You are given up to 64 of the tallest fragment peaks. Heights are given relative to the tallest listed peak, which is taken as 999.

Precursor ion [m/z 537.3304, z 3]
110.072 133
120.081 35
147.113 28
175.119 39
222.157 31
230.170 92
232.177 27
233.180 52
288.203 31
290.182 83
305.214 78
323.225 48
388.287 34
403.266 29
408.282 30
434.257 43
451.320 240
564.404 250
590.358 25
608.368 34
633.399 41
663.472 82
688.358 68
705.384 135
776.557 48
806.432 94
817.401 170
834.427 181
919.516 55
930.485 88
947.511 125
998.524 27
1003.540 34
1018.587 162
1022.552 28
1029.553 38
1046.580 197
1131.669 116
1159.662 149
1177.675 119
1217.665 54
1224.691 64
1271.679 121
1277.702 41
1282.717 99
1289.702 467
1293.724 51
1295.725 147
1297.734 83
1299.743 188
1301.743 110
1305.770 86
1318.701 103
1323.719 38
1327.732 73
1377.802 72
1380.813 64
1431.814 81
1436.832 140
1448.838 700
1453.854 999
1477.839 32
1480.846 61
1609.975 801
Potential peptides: {"(+304.21)-ERDELVLK(+304.21)": 0.99}
Elemental formula: C59[13C]14H126N14[15N]4O21; Calculated mass: 1608.9696 Da; Error: -0.1 ppm; Bond coverage: 7 of 7; Source protein: CAP-Gly domain-containing linker protein 1 isoform X1 (CLIP1, A0A9F5INY3); Protein positions: 1826-1833
Fragment annotation:
305.214,tag ion
434.257,b1
451.320,y1
564.404,y2
590.358,b2
663.472,y3
688.358,b3-NH3
705.384,b3
776.557,y4
806.432,a4
817.401,b4-NH3
834.427,b4
919.516,a5
930.485,b5-NH3
947.511,b5
1018.587,a6
1029.553,b6-NH3
1046.580,b6
1131.669,a7
1159.662,b7
1609.975,precursor

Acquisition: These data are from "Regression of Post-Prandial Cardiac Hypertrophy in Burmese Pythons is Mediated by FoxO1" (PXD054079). The biological material was derived from Python bivittatus. Conditions of this sample: material: heart ventricle tissue; mixed: pooled feeding timepoints (TMT multiplex). Proteins were proteolysed with trypsin. Mass spectrometer: Q Exactive HF-X. Charge deconvolution was applied to those fragments whose charge was readable.